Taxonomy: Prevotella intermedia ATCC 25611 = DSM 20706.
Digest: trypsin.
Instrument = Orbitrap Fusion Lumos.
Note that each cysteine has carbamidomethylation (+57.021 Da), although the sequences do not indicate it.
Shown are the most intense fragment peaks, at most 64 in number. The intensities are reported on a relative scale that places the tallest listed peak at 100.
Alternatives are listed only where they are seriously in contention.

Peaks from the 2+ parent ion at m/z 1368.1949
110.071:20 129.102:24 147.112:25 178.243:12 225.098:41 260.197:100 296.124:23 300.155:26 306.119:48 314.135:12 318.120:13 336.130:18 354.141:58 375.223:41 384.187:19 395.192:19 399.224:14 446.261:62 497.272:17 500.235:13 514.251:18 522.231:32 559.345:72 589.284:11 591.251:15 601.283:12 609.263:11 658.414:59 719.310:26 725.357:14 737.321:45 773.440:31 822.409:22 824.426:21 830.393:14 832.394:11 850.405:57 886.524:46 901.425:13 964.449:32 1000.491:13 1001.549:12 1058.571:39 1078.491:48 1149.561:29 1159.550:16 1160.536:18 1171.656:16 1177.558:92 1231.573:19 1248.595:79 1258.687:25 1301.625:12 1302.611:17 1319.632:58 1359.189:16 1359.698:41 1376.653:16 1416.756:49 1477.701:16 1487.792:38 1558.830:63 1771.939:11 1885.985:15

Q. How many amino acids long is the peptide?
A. The peptide is 27 residues long.

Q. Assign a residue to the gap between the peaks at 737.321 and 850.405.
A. Subtraction gives 113.084, which matches the residue mass of leucine or isoleucine (L/I) (113.084).

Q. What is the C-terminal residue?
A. That is lysine (K).

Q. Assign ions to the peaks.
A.
m/z 147.112: y(1) +K
m/z 260.197: y(2) +L
m/z 375.223: y(3) +D
m/z 446.261: y(4) +A
m/z 559.345: y(5) +L
m/z 658.414: y(6) +V
m/z 773.440: y(7) +D
m/z 886.524: y(8) +L
m/z 1001.549: y(9) +D
m/z 1058.571: y(10) +G
m/z 1171.656: y(11) +L
m/z 1258.687: y(12) +S
m/z 1416.756: y(14) +GT
m/z 1487.792: y(15) +A
m/z 1558.830: y(16) +A
m/z 1771.939: y(18) +NV
m/z 1885.985: y(19) +N
m/z 225.098: b(2) +HS
m/z 354.141: b(3) +E
m/z 522.231: b(5) +PA
m/z 609.263: b(6) +S
m/z 737.321: b(7) +Q
m/z 850.405: b(8) +I
m/z 964.449: b(9) +N
m/z 1078.491: b(10) +N
m/z 1177.558: b(11) +V
m/z 1248.595: b(12) +A
m/z 1319.632: b(13) +A
m/z 1376.653: b(14) +G
m/z 1477.701: b(15) +T
m/z 129.102: y(1)-H2O
m/z 336.130: b(3)-H2O
m/z 591.251: b(6)-H2O
m/z 719.310: b(7)-H2O
m/z 832.394: b(8)-H2O
m/z 1159.550: b(11)-H2O
m/z 1160.536: b(11)-NH3
m/z 1231.573: b(12)-NH3
m/z 1301.625: b(13)-H2O
m/z 1302.611: b(13)-NH3
m/z 822.409: a(8)
m/z 1149.561: a(11)
m/z 1359.189: prec-H2O²⁺
m/z 296.124: int(SEP-H2O)
m/z 300.155: int(LAD)
m/z 314.135: int(SEP)
m/z 384.187: int(PASQ)
m/z 399.224: int(LGDL)
m/z 497.272: int(PASQI)
m/z 110.071: immonium H
m/z 1359.698: prec-H2O²⁺ M+1

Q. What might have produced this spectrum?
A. HSEPASQINNVAAGTSLGDLDVLADLK
Estimated confidence: high
Also possible: none in contention

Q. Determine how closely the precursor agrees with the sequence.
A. The calculated m/z is 1368.1960, so the error is -0.8 ppm.

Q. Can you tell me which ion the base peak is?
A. m/z 260.197: y(2), the last 2 residues (LK), charge 1+.